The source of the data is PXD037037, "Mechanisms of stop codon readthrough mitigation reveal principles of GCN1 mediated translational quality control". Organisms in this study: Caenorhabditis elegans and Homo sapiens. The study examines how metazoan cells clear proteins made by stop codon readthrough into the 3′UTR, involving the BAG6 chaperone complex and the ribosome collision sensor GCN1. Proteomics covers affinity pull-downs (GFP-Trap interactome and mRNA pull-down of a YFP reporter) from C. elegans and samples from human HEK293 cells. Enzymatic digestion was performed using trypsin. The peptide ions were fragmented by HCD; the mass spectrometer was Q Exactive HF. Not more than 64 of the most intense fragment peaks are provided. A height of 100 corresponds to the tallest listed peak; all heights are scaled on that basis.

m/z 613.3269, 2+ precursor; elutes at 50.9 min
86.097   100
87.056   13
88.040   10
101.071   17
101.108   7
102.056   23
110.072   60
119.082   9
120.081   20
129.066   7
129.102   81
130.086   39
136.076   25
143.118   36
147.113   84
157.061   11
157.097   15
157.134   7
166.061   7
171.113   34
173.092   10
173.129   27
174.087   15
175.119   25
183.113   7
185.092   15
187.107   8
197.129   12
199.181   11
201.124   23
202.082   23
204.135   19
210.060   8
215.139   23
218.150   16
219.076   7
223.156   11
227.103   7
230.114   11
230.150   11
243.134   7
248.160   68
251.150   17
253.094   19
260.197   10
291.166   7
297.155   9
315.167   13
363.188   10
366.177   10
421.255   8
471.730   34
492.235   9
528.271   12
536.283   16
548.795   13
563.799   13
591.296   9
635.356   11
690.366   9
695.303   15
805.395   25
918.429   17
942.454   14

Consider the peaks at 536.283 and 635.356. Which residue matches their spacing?
The two peaks differ by 99.073; this matches valine (V), residue mass 99.068.

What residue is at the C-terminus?
Lysine, written K.

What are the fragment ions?
m/z 147.113: y1 +K
m/z 248.160: y2 +T
m/z 363.188: y3 +D
m/z 492.235: y4 +E
m/z 591.296: y5 +V
m/z 690.366: y6 +V
m/z 805.395: y7 +D
m/z 942.454: y8 +H
m/z 471.730: y8 2+
m/z 528.271: y9 2+ +L
m/z 171.113: b2 +AV
m/z 421.255: b4 +LH
m/z 536.283: b5 +D
m/z 635.356: b6 +V
m/z 129.102: y1-H2O
m/z 130.086: y1-NH3
m/z 230.150: y2-H2O
m/z 143.118: a2
m/z 223.156: internal LH-CO
m/z 251.150: internal LH
m/z 253.094: internal HD
m/z 366.177: internal LHD
m/z 86.097: immonium L/I
m/z 88.040: immonium D
m/z 101.108: immonium K
m/z 102.056: immonium E
m/z 110.072: immonium H

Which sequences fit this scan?
AVLHDVVEDTK (prob. 99%)

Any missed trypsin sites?
No site was missed.

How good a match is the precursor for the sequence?
Taking 613.3248 as the calculated m/z, the error equals +3.4 ppm.

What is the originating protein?
Guanosine-3',5'-bis(diphosphate) 3'-pyrophosphohydrolase MESH1 (CELE_ZK909.3, O18307, Caenorhabditis elegans), residues 110 to 120.

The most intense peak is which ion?
At m/z 86.097 the ion is immonium L/I, which denotes the immonium ion of leucine or isoleucine.